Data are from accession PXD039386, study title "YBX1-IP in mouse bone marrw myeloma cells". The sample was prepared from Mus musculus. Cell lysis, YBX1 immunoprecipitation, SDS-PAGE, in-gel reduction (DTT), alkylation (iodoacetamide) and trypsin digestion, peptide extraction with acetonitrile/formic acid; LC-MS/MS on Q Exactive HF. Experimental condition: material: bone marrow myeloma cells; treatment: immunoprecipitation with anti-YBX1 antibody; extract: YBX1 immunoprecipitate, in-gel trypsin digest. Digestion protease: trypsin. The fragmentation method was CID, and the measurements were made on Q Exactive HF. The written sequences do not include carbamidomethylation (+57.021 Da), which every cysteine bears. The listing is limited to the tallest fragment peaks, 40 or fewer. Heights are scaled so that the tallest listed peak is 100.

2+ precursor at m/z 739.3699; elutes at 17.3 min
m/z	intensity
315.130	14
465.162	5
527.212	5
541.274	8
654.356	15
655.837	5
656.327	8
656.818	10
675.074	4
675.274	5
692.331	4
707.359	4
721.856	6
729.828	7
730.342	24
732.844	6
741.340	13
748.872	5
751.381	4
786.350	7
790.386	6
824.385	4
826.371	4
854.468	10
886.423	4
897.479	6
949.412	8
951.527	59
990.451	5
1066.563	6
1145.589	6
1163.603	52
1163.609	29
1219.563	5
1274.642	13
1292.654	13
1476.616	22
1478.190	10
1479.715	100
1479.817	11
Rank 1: GQEPDPSLLEQHK - near certain
Modified residues: none; Chemical formula: C63H100N18O23; Calculated mass: 1476.7209 Da; Error: +3.0 ppm; Backbone bonds with an ion: 7 of 12; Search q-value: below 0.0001; From protein: Pre-B-cell leukemia transcription factor-interacting protein 1 (Pbxip1, Q3TVI8); Residues the ladder does not order: G1-Q2, S7-L8, E10-K13
Annotated peaks: y4 = 541.274; y5 = 654.356; y7 = 854.468; y8 = 951.527; y9 = 1066.563; y10 = 1163.603; y11 = 1292.654; b3 = 315.130; b5 = 527.212; b8 = 824.385; y10-H2O = 1145.589; y11-H2O = 1274.642